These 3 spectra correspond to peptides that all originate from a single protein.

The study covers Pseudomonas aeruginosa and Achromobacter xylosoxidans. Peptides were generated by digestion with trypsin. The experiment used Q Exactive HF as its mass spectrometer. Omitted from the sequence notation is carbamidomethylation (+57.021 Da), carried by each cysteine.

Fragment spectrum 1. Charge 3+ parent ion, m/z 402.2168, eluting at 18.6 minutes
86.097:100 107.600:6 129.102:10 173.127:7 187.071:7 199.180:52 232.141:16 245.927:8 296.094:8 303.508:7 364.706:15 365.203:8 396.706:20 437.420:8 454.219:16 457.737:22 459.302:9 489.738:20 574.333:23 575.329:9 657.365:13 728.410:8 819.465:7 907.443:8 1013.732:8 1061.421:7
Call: IIADAM(ox)DKVGR (confidence 99%)
Fragment matches:
86.097 100 imm. L/I
107.600 6 ?
129.102 10 ?
173.127 7 ?
187.071 7 int AD
199.180 52 a2
232.141 16 y2
245.927 8 ?
296.094 8 ?
303.508 7 ?
364.706 15 y7-CH4SO++
365.203 8 ?
396.706 20 y7++
437.420 8 ?
454.219 16 y8++
457.737 22 y9-CH4SO++
459.302 9 y4
489.738 20 y9++
574.333 23 y5
575.329 9 ?
657.365 13 y6-CH4SO
728.410 8 y7-CH4SO
819.465 7 ?
907.443 8 ?
1013.732 8 ?
1061.421 7 ?

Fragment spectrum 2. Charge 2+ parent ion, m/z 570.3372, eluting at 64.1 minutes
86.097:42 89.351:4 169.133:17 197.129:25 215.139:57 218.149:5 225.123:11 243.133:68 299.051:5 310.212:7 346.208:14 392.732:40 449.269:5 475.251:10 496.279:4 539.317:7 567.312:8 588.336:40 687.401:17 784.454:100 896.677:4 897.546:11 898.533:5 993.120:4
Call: ELLPVLEGAAK (confidence 99%)
Fragment matches:
86.097 42 imm. L/I
89.351 4 ?
169.133 17 int PV-CO
197.129 25 int PV
215.139 57 a2
218.149 5 y2
225.123 11 b2-H2O
243.133 68 b2
299.051 5 ?
310.212 7 int LPV
346.208 14 y4
392.732 40 y8++
449.269 5 y9++
475.251 10 y5
496.279 4 int PVLEG
539.317 7 ?
567.312 8 int PVLEGA
588.336 40 y6
687.401 17 y7
784.454 100 y8
896.677 4 ?
897.546 11 y9
898.533 5 ?
993.120 4 ?

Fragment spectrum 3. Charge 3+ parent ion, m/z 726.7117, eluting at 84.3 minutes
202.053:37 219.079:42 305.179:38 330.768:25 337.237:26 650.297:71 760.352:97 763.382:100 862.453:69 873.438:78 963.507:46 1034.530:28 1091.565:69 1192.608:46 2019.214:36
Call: AM(ox)LEDIAILTGATVISEETGK (confidence 99%)
Fragment matches:
202.053 37 ?
219.079 42 b2
305.179 38 y3
330.768 25 ?
337.237 26 ?
650.297 71 y6
760.352 97 b7
763.382 100 y7
862.453 69 y8
873.438 78 b8
963.507 46 y9
1034.530 28 y10
1091.565 69 y11
1192.608 46 y12
2019.214 36 ?

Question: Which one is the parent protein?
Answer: Chaperonin GroEL (groEL, A0A1R1JRB9, Alcaligenes xylosoxydans).

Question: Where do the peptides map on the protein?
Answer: IIADAMDKVGR (161-171), ELLPVLEGAAK (232-242), AMLEDIAILTGATVISEETGK (287-307).

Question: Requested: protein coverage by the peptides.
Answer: 43 of 540 residues (8%).